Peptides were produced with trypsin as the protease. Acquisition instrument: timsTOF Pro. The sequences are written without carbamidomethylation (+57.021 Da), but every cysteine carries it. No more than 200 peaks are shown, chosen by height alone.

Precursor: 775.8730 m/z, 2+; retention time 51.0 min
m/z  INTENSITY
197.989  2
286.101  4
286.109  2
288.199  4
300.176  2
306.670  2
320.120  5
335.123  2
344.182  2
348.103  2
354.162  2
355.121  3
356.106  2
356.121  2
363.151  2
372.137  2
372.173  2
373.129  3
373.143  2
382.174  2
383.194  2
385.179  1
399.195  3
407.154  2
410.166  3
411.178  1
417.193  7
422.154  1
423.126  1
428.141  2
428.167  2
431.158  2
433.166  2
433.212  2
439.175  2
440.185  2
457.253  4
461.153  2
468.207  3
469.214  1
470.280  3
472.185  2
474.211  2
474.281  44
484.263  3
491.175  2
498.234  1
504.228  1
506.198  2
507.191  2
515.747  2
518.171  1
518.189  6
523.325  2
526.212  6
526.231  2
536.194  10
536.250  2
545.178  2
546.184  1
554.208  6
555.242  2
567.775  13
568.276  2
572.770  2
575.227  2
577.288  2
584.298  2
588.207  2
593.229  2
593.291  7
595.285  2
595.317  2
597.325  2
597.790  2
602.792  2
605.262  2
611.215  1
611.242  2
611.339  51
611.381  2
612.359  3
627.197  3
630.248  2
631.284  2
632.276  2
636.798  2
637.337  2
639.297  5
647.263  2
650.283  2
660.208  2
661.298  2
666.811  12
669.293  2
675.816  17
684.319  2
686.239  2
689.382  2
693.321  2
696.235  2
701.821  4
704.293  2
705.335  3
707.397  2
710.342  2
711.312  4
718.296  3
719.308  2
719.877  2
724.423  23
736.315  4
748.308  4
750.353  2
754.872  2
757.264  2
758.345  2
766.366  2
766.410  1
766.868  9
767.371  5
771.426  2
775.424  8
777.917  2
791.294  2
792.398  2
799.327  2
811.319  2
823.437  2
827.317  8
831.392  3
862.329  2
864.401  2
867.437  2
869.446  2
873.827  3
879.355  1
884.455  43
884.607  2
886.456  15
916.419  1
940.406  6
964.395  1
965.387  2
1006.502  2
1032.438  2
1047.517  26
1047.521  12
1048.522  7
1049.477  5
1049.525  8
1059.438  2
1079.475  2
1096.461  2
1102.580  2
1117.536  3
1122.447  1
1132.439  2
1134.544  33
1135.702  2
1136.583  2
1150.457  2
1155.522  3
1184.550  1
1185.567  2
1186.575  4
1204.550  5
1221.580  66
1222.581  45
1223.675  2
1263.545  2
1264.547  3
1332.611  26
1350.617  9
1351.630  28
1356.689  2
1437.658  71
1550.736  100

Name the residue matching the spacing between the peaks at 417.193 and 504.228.
The gap equals 87.035 and corresponds to serine (S), which has a residue mass of 87.032.

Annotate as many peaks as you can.
288.199: y2; 474.281: y3; 611.339: y4; 724.423: y5; 884.455: y6; 1047.521: y7; 1134.544: y8; 567.775: y8^2; 1221.580: y9; 1350.617: y10; 675.816: y10^2; 1437.658: y11; 417.193: b4; 504.228: b5; 827.317: b7; 940.406: b8; 1263.545: b10; 632.276: b10^2; 457.253: y3-NH3; 707.397: y5-NH3; 867.437: y6-NH3; 515.747: y7-NH3^2; 1117.536: y8-NH3; 1204.550: y9-NH3; 1332.611: y10-H2O; 666.811: y10-H2O^2; 1059.438: b9-H2O; 799.327: a7; 766.868: precursor-H2O^2; 1550.736: precursor; 411.178: int CIH; 568.276: y8^2 isotope; 767.371: precursor-H2O^2 isotope; 1048.522: y7 isotope; 1049.525: y7 2nd isotope; 1222.581: y9 isotope

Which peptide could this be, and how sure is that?
* ISESSYCIHWIR	99%

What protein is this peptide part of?
Immunoglobulin heavy variable 7-1 (A0A8C1Z4R8, Cyprinus carpio), residues 24 to 35 (shared; other genes: 3).

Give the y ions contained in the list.
y2, y3, y4, y5, y6, y7, y8, y9, y10 and y11.